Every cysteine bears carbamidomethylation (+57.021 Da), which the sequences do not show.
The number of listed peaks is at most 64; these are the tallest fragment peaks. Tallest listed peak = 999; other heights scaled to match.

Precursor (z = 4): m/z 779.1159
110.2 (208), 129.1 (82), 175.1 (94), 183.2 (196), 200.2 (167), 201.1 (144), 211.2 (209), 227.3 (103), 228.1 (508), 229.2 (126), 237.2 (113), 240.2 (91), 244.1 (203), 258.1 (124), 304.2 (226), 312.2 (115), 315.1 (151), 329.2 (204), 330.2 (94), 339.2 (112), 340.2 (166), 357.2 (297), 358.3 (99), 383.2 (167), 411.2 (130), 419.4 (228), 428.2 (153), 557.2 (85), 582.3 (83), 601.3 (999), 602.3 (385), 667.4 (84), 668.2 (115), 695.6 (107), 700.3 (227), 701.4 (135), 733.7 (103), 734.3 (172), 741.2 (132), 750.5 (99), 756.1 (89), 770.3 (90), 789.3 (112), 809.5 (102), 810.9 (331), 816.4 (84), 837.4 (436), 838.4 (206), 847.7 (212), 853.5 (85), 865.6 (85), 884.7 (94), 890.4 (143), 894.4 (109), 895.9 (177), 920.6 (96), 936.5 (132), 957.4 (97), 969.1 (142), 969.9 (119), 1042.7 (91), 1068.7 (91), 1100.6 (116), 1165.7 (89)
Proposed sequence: LNEAEQVMDM(ox)FGDHFGLNIVHVPAEER
Match confidence: moderate, 70%
Alternatives: LNEAEQVM(ox)DMFGDHFGLNIVHVPAEER (very weak, 25%)
The fragments leave the site open.
Neutral mass: 3112.434 Da
Peak assignments, taking the likeliest candidate:
110.2 208 imm. H
129.1 82 none
175.1 94 y1+
183.2 196 none
200.2 167 a2+
201.1 144 none
211.2 209 none
227.3 103 none
228.1 508 b2+
229.2 126 none
237.2 113 none
240.2 91 none
244.1 203 none
258.1 124 none
304.2 226 y2+
312.2 115 none
315.1 151 none
329.2 204 a3+
330.2 94 none
339.2 112 b3-H2O+
340.2 166 b3-NH3+
357.2 297 b3+
358.3 99 b3+ 13C
383.2 167 none
411.2 130 b4-NH3+
419.4 228 y7++
428.2 153 b4+
557.2 85 b5+
582.3 83 y10++
601.3 999 y5+
602.3 385 y5+ 13C
667.4 84 y12++ or b6-H2O+
668.2 115 none
695.6 107 none
700.3 227 y6+
701.4 135 y6+ 13C
733.7 103 none
734.3 172 none
741.2 132 y13++
750.5 99 none
756.1 89 none
770.3 90 none
789.3 112 none
809.5 102 y14++
810.9 331 y21+++
816.4 84 none
837.4 436 y7+
838.4 206 y7+ 13C
847.7 212 none
853.5 85 none
865.6 85 none
884.7 94 none
890.4 143 none
894.4 109 none
895.9 177 none
920.6 96 none
936.5 132 y8+
957.4 97 none
969.1 142 y17++
969.9 119 none
1042.7 91 y18++
1068.7 91 none
1100.6 116 none
1165.7 89 y20++

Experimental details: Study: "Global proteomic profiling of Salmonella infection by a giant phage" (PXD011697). Sample conditions: organism: Salmonella enterica serovar Typhimurium; material: cells; medium: M9CA medium with glucose. The proteins were cleaved with trypsin. The mass spectrometer was Orbitrap Fusion Lumos. Fragments were measured at unit resolution, so match them within 0.5 m/z.